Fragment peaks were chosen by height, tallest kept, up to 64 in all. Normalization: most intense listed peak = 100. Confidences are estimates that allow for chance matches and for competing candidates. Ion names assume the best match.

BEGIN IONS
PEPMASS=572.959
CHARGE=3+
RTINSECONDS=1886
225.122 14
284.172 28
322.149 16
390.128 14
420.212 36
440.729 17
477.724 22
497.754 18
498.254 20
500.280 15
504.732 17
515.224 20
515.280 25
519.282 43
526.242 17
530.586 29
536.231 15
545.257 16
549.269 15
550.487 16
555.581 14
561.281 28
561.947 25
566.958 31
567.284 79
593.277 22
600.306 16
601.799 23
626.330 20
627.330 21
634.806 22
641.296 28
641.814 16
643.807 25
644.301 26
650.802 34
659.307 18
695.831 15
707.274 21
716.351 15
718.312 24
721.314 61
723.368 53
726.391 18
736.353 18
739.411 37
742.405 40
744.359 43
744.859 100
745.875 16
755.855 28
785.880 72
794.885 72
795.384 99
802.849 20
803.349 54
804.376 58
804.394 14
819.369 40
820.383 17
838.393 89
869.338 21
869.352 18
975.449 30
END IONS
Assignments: 420.21: y4, 519.28: y5, 723.37: y7, 838.39: y8, 975.45: y9, 545.26: y10++, 601.80: y11++, 659.31: y12++, 744.36: y14++, 794.89: y15++, 515.28: b5, 742.41: b7, 497.75: b9++, 785.88: b15++, 820.38: y8-H2O, 593.28: y11-NH3++, 650.80: y12-NH3++, 498.25: b5-NH3, 566.96: precursor-H2O+++, 567.28: precursor-NH3+++, 795.38: y15++ iso1
Best candidate: KTGLDLNHDGFVGSEK
Certainty: 99%
Modified residues: none
Calculated mass: 1715.8479 Da
Matched intensity: 45%
Bonds covered: 11 of 15
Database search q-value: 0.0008
Neutral mass: 1715.855 Da

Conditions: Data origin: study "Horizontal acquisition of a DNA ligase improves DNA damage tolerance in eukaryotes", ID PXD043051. The biological source of the sample is Adineta vaga. Sample details: material: whole animal soluble protein extract. The peptides come from proteins digested with trypsin. Spectra were acquired on timsTOF Pro.